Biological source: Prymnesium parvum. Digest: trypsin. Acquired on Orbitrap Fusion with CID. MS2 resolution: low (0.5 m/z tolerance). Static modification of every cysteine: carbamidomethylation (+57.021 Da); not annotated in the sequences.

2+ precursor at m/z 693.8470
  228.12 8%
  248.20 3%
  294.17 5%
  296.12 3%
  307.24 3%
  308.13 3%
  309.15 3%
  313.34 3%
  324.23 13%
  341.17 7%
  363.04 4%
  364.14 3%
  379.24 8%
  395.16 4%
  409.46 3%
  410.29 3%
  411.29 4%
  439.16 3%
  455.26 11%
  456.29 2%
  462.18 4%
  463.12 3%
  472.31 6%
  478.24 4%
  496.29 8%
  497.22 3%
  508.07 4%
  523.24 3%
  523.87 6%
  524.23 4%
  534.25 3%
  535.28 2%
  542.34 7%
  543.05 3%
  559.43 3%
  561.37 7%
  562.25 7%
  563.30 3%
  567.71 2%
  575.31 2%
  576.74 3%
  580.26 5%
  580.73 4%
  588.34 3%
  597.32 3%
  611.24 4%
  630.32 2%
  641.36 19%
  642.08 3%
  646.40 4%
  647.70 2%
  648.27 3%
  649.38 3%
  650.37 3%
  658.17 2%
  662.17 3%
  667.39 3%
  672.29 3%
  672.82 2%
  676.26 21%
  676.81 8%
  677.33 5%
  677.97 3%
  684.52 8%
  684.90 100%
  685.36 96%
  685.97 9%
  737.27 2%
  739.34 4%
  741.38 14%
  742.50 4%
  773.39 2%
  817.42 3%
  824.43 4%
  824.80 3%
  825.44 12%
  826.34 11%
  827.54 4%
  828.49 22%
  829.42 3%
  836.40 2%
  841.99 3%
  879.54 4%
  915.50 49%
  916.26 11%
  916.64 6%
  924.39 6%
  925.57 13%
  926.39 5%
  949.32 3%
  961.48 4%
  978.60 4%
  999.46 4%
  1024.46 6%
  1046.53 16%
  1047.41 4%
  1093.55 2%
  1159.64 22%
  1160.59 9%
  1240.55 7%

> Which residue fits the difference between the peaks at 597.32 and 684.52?
The observed gap, 87.20, agrees with the residue mass of serine (S), 87.03.

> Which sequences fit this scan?
- QVLMSSGSTTFTK [almost certain]

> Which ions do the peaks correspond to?
248.20 y2
496.29 y4
597.32 y5
684.52 y6
741.38 y7
828.49 y8
915.50 y9
1046.53 y10
1159.64 y11
228.12 b2
341.17 b3
472.31 b4
559.43 b5
646.40 b6
667.39 y6-17
324.23 b3-17
455.26 b4-17
542.34 b5-17
773.39 b8-17
313.34 a3
684.90 precursor-18(2+)
456.29 b4-17 isotope
497.22 y4 isotope
742.50 y7 isotope
829.42 y8 isotope
1047.41 y10 isotope
1160.59 y11 isotope